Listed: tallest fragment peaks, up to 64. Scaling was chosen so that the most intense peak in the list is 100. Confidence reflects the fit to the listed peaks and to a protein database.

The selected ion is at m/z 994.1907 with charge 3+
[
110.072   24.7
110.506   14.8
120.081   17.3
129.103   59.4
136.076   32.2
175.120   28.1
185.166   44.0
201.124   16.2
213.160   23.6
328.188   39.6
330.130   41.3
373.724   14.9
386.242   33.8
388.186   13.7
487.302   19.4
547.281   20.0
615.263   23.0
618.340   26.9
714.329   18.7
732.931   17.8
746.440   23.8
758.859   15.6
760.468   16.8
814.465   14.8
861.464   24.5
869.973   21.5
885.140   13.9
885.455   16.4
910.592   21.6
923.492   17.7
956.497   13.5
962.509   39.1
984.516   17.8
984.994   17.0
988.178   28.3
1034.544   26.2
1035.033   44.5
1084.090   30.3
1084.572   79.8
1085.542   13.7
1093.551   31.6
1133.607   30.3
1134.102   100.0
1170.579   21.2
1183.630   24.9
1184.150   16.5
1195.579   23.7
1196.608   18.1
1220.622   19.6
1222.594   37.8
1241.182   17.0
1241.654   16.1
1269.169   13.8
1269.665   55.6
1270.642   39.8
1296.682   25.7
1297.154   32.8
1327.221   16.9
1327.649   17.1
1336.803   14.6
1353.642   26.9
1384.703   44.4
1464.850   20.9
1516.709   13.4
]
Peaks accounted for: y1 +R at 175.120, y4 +AIQ at 487.302, y5 +M at 618.340, y6 +K at 746.440, y6(2+) at 373.724, y7 +D at 861.464, y8 +T at 962.509, y9 +M at 1093.551, y9(2+) at 547.281, y10 +E at 1222.594, y11 +M at 1353.642, y12 +Y at 1516.709, y12(2+) at 758.859, y19(2+) at 1170.579, y21(2+) +TV at 1270.642, y23(2+) +DL at 1384.703, y24(3+) +V at 956.497, b2 +IV at 213.160, b3 +D at 328.188, b8 at 910.592, b12 at 1336.803, b13 +Q at 1464.850, b13(2+) at 732.931, b14(2+) +Y at 814.465, a2 at 185.166, prec-H2O(3+) at 988.178, immonium Y at 136.076
Matches: {"IVDLTVLRPESLQYMEMTDKMAIQR": 0.99}
Modifications: none
Molecular formula: C129H218N34O40S3
Precursor mass error: +9.1 ppm
Explained intensity: 41%
Bond coverage: 17 of 24
From protein: DZANK-type domain-containing protein (MMP1261, Q6LXT6)
Observed mass: 2979.550 Da

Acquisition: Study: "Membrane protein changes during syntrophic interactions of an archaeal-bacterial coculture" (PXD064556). The study's record names Nitratidesulfovibrio vulgaris str. Hildenborough and Methanococcus maripaludis S2. Experimental condition: material: whole cells; medium: CCMA medium, anaerobic, 37 °C; time: stationary phase. The protease used was trypsin. Mass spectrometer Orbitrap Exploris 480, fragmentation HCD.